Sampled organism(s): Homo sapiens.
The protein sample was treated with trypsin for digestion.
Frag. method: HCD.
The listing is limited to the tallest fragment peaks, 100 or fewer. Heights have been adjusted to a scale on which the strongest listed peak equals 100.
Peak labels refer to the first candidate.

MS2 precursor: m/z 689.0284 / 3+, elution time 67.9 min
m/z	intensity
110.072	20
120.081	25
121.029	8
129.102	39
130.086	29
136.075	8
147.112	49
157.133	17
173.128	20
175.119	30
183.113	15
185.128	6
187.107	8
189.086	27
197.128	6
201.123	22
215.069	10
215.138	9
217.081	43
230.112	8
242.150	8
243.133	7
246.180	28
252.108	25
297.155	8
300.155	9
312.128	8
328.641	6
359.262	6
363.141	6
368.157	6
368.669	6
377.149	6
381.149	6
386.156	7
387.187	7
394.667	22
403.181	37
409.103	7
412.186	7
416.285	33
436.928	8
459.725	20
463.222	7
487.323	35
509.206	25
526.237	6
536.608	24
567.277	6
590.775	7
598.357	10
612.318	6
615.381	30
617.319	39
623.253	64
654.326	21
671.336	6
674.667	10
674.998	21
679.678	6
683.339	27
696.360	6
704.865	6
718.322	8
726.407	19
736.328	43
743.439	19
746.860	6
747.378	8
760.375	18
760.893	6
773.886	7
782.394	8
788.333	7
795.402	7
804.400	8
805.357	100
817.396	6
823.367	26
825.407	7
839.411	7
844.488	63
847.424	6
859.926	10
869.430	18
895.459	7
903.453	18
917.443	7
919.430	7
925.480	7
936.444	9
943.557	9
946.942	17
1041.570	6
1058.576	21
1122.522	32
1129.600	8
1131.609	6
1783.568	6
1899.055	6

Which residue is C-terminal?
Residue: lysine (K).

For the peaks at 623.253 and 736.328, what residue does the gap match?
The gap is 113.075, which matches leucine or isoleucine (L/I), residue mass 113.084.

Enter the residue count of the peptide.
19 amino acid residues.

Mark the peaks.
immonium H 110.072, y1-H2O 129.102, y1-NH3 130.086, y1 147.112, internal-LA-CO 157.133, internal-LS-CO 173.128, internal-LS-H2O 183.113, internal-LA 185.128, internal-LS 201.123, internal-TQ 230.112, internal-AGL 242.150, y2 246.180, b2 252.108, internal-LAD 300.155, b5^2 312.128, y3 359.262, b3-H2O 363.141, b6^2 368.669, b3 381.149, internal-SLAD 387.187, b7-H2O^2 403.181, b7^2 412.186, y4 416.285, b8-H2O^2 459.725, y5 487.323, b4 509.206, y6-NH3 598.357, y6 615.381, b5 623.253, p-NH3^3 683.339, b6-H2O 718.322, y7-NH3 726.407, b6 736.328, y7 743.439, b7-H2O 805.357, b7 823.367, b15^2 825.407, y8 844.488, b8-NH3 919.430, b8 936.444, y9 943.557, y10-NH3 1041.570, y10 1058.576, b10 1122.522, y11 1129.600

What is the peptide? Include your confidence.
HNEQNLSLADVTQQAGLVK
Conf.: 0.99

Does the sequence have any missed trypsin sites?
It has none.

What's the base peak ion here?
The peak at m/z 805.357 is assigned to b7-H2O, which represents the first 7 residues (HNEQNLS), charge 1+ after loss of water.

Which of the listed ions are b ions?
b2, b3, b4, b5, b6, b7, b8, b10 and b15.